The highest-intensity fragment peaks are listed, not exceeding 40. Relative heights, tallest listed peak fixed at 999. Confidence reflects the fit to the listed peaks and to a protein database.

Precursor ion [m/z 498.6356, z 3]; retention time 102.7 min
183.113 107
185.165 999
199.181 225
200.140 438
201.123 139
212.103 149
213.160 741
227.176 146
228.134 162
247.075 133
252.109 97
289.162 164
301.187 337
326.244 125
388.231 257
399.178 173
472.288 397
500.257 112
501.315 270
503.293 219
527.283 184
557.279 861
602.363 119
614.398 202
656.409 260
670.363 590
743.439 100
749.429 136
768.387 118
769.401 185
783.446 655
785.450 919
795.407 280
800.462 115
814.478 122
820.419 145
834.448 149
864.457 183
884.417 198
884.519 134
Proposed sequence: RLNKPAAELLVGGR, probability 0.90
Chemical formula: C65H116N22O18; Mass error: +0.8 ppm; Backbone bonds with an ion: 6 of 13; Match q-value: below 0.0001; Organism: Chlorobaculum tepidum; Neutral mass: 1492.885 Da; Residues whose order the peaks leave open: R1-A6, G12-R14
Fragment assignments: 289.162 y3, 388.231 y4, 501.315 y5, 614.398 y6, 743.439 y7, 814.478 y8
Likely co-fragmented peptide: MDFVNITR (2+), giving 247.075 b2, 503.293 y4, 602.363 y5, 749.429 y6, 864.457 y7

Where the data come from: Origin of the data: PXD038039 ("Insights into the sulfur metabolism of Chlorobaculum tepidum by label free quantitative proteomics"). Sample organism: Chlorobaculum tepidum TLS. The proteins had been digested by trypsin. Method used for fragmentation: HCD.